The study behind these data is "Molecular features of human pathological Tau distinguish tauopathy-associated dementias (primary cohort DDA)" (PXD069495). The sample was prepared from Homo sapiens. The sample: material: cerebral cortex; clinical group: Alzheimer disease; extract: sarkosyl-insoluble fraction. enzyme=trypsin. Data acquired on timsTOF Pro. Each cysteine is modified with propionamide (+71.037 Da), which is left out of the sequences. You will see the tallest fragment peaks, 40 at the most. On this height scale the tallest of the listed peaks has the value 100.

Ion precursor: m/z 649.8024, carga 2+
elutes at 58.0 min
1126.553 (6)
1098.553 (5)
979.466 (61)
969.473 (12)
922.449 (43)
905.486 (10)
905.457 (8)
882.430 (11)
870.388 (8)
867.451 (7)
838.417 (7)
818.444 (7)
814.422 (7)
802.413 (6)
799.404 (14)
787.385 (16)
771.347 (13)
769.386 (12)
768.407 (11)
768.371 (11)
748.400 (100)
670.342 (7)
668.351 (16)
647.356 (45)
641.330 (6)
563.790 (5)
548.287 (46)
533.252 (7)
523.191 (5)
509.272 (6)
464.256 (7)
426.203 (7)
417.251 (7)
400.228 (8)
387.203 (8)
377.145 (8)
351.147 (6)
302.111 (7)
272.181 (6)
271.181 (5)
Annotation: 417.25 -> y3 +ELR, 548.29 -> y4 +M, 647.36 -> y5 +V, 748.40 -> y6 +T, 922.45 -> y7 +C, 979.47 -> y8 +G, 1126.55 -> y9 +F, 377.15 -> b4, 271.18 -> y2-NH3, 302.11 -> b3-H2O
ID: GDFGCTVMELR (very strong, 99%)
Elemental formula: C54H87N15O18S2 | Precursor error: +8.3 ppm | Bond coverage: 7 of 10 | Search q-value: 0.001 | Protein match: Plasma membrane calcium-transporting ATPase 4 (ATP2B4, P23634) | Observed mass: 1297.590 Da | Peptide ends: one end was not made by the enzyme | Order not shown by the fragments: G1-D2, E9-R11